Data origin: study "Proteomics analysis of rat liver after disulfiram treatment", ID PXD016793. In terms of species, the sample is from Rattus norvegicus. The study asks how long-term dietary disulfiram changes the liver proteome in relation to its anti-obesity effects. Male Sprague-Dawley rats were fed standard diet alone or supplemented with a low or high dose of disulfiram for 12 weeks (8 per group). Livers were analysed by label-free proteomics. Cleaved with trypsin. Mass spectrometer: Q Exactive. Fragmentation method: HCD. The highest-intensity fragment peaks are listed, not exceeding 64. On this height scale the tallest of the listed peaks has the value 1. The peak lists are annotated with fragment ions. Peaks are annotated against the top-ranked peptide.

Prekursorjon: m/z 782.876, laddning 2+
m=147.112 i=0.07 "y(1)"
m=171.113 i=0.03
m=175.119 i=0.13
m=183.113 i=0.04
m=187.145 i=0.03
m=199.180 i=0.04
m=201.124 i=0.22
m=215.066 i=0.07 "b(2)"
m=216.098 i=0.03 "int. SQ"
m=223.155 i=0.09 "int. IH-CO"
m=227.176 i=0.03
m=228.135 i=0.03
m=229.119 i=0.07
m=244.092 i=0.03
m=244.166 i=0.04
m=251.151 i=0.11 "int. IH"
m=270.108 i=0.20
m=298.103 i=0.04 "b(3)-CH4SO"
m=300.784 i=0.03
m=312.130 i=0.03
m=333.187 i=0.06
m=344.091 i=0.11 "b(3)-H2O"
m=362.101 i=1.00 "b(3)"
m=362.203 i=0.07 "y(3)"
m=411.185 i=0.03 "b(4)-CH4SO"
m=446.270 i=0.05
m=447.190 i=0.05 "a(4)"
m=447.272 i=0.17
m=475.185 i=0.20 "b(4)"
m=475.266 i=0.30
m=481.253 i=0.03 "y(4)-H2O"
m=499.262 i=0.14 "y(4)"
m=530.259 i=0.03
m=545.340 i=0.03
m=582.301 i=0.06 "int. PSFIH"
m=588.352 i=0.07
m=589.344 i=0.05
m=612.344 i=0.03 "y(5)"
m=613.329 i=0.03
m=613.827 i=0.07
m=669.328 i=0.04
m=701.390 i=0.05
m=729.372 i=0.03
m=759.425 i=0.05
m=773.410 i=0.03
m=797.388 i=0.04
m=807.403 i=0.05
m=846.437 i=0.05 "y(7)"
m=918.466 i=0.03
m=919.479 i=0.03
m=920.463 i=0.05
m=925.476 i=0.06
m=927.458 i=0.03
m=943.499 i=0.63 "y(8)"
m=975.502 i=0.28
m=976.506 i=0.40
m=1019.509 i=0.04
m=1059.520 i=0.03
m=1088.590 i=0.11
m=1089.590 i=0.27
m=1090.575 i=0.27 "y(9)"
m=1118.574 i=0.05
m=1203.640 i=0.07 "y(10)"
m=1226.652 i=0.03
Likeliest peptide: [+27.9949]-DAM[+15.9949]LFPSFIHSQK (confidence 85%); or something unlisted (confidence 15%)
Mods: formylation on the N-terminus and oxidation on M3
Backbone bonds with an ion: 9 of 12
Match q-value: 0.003
Protein: Catalase (Cat, P04762)
Protein positions: 157-169
Species: Rattus norvegicus